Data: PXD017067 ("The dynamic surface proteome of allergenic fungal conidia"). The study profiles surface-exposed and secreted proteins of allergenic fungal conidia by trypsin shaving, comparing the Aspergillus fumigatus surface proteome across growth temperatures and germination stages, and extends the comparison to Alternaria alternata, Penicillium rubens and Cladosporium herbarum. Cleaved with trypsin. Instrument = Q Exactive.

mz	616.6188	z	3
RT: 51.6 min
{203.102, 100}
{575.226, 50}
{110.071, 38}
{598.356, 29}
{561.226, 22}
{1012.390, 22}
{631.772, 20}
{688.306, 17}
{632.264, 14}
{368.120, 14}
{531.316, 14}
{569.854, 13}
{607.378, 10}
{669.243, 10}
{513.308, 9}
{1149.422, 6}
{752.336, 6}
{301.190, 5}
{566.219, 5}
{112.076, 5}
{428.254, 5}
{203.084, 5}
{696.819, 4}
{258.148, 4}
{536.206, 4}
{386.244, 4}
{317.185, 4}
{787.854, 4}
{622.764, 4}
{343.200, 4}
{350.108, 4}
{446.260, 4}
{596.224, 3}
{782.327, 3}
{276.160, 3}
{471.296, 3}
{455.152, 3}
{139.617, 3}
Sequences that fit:
#1 DDHSVDIDDHILQAAPS | confident, 99%
Mods: none; Protein match: GPI anchored protein, putative (AFUB_066710, B0Y6F1); Location: 247-263; Neutral mass: 1846.835 Da; Cleavage: one end was not made by the enzyme
Ion assignments: y2 = 203.102 | b3 = 368.120 | b4 = 455.152 | b6 = 669.243 | b7 = 782.327 | b9 = 1012.390 | b10 = 1149.422 | b10^2 = 575.226 | b11^2 = 631.772 | b12^2 = 688.306 | b13^2 = 752.336 | b14^2 = 787.854 | b3-H2O = 350.108 | b5-H2O = 536.206 | b10-H2O^2 = 566.219 | b11-H2O^2 = 622.764 | immonium H = 110.071